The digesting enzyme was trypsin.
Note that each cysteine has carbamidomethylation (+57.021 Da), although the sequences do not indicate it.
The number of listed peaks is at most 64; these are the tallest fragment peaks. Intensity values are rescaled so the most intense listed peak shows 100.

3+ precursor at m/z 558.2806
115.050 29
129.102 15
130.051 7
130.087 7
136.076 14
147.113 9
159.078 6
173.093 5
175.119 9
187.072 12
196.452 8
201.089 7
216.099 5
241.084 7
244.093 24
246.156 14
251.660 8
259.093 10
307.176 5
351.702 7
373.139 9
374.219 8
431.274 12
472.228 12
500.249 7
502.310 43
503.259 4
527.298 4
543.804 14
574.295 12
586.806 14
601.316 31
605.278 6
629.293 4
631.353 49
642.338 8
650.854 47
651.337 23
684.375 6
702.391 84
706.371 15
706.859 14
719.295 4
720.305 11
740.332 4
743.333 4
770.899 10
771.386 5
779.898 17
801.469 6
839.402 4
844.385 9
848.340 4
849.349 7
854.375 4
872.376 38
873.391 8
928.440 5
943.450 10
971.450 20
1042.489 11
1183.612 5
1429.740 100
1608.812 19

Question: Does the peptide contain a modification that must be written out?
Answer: No modifications to list.

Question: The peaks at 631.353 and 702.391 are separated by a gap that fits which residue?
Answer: Difference 71.038, in line with alanine (A) (residue mass 71.037).

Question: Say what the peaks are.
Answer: y1+ +K 147.11, y3+ +QR 431.27, y4+ +A 502.31, y4++ 251.66, y5+ +E 631.35, y6+ +A 702.39, y6++ 351.70, y7+ +V 801.47, y9++ +RE 543.80, y10++ +D 601.32, y11++ +V 650.85, y12+ +E 1429.74, y13++ +E 779.90, b2+ +GG 115.05, b3+ +E 244.09, b4+ +E 373.14, b7+ +VDR 743.33, b8+ +E 872.38, b9+ +V 971.45, b10+ +A 1042.49, y1-H2O+ 129.10, y1-NH3+ 130.09, y5-H2O++ 307.18, y6-H2O+ 684.38, y10-H2O+ 1183.61, y11-NH3++ 642.34, y12-H2O++ 706.37, y12-NH3++ 706.86, y13-H2O++ 770.90, y13-NH3++ 771.39, b8-H2O+ 854.38, a3+ 216.10, a8+ 844.39, a9+ 943.45, int(GE-CO) 159.08, int(AE-CO) 173.09, int(GE) 187.07, int(AE) 201.09, int(EE-H2O) 241.08, int(EE) 259.09, int(EVDR) 500.25

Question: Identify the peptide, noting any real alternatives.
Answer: GGEEVDREVAEAQRK
Certainty: firm, 99%

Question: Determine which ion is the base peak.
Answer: m/z 1429.740 is due to y12+, that is, the last 12 residues (EVDREVAEAQRK), charge 1+.